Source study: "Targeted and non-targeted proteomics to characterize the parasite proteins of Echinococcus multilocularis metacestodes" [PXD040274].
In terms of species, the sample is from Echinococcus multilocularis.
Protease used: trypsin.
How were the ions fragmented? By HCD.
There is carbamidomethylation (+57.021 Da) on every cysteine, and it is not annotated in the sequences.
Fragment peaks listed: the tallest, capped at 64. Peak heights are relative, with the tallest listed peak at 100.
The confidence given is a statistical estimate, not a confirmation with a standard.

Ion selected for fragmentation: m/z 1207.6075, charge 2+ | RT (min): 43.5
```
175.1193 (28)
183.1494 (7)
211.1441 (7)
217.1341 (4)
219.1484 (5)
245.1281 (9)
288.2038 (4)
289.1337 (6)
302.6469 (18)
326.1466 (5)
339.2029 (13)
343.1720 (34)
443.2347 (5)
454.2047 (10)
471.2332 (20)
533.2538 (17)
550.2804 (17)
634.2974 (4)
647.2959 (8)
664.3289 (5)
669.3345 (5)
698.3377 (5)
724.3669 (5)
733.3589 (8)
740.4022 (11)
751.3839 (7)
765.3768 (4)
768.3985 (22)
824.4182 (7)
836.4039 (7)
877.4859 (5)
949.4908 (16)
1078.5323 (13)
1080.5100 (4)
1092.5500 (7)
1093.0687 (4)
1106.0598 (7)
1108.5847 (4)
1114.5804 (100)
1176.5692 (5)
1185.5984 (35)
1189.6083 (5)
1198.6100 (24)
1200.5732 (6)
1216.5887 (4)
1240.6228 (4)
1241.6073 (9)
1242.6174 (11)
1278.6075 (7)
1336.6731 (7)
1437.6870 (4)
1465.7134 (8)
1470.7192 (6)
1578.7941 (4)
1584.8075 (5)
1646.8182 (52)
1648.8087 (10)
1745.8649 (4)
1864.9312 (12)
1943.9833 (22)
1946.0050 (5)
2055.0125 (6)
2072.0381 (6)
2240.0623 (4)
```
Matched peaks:
* 175.12 = y1
* 217.13 = PF-CO internal
* 245.13 = PF internal
* 289.13 = y2-NH3
* 326.15 = b3-NH3
* 343.17 = b3
* 443.23 = a4
* 454.20 = b4-NH3
* 471.23 = b4
* 533.25 = y4-NH3
* 550.28 = y4
* 647.30 = y5-NH3
* 664.33 = y5
* 669.33 = b6
* 724.37 = b14-H2O++
* 733.36 = b14++
* 740.40 = a7
* 751.38 = b7-NH3
* 765.38 = y6
* 768.40 = b7
* 836.40 = y7
* 949.49 = y8
* 1078.53 = y9
* 1106.06 = y20-NH3++
* 1114.58 = y20++
* 1198.61 = precursor-H2O++
* 1278.61 = y11
* 1336.67 = b13
* 1465.71 = b14
* 1578.79 = b15
* 1646.82 = y15
* 1745.86 = y16
* 1864.93 = b18
* 1943.98 = y18
* 2055.01 = y19-NH3
* 2072.04 = y19
* 2240.06 = b21
Potential peptides:
* ADRQPTVPGTIAEELATNPFMR 0.99
Modified residues: none
Elemental formula: C104H168N30O34S
Theoretical neutral mass: 2413.2060 Da
Precursor mass error: -2.3 ppm
Bond coverage: 13 of 21
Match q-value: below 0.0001
From protein: hydroxyacylglutathione hydrolase (EmuJ_000704000, A0A068Y8E0)
Protein positions: 228-249
Protein's organism: Echinococcus multilocularis
Residues whose order the peaks leave open: A1-D2, P5-T6, P8-I11, A12-E13, P19-M21